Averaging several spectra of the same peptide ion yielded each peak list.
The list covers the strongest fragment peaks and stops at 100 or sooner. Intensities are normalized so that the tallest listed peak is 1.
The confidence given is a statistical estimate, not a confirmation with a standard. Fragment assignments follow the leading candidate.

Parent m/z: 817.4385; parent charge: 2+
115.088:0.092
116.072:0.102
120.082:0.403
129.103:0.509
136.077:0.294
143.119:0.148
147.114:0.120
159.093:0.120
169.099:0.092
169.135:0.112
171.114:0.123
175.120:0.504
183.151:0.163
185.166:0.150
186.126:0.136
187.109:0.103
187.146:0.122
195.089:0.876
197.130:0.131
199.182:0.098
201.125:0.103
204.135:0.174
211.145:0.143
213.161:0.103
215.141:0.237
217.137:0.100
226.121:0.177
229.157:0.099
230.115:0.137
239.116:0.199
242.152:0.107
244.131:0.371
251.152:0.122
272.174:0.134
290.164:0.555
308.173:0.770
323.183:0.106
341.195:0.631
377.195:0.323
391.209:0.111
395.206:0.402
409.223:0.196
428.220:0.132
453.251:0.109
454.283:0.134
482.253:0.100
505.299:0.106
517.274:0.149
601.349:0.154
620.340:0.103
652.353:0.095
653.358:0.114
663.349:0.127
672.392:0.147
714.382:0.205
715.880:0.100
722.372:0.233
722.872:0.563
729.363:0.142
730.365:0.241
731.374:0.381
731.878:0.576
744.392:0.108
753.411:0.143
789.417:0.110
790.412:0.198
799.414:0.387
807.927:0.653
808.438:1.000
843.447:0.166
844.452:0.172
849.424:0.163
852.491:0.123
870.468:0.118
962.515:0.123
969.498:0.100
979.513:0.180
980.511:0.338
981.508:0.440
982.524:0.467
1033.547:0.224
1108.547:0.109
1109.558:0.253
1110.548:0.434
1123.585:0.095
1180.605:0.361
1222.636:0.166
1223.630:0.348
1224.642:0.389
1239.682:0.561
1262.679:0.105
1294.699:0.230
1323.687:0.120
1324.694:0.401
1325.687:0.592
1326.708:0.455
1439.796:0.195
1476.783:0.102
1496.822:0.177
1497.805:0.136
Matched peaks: 120.082 imm. F, 129.103 y1-H2O, 147.114 y1, 186.126 y2-H2O, 187.109 y2-NH3, 195.089 b2, 204.135 y2, 290.164 b3-H2O, 308.173 b3, 323.183 y3-H2O, 341.195 y3, 377.195 b4-H2O, 395.206 b4, 454.283 y4, 517.274 b10²⁺, 601.349 y5, 620.340 y11²⁺, 672.392 y6, 715.880 b13²⁺, 744.392 b14²⁺, 808.438 precursor-H2O²⁺, 849.424 b8, 962.515 b9, 1033.547 b10, 1180.605 b11, 1222.636 y11-NH3, 1239.682 y11, 1326.708 y12, 1439.796 y13, 1496.822 y14, 1497.805 y14+i
Sequence: HGLSPEEVLAFIHGK, firm
Mods: none; Molecular formula: C75H116N20O21; Theoretical neutral mass: 1632.8624 Da; Share of listed intensity explained: 40%; Residues whose order the peaks leave open: P5-V8

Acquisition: Organism(s): Escherichia coli. Fragmentation | HCD.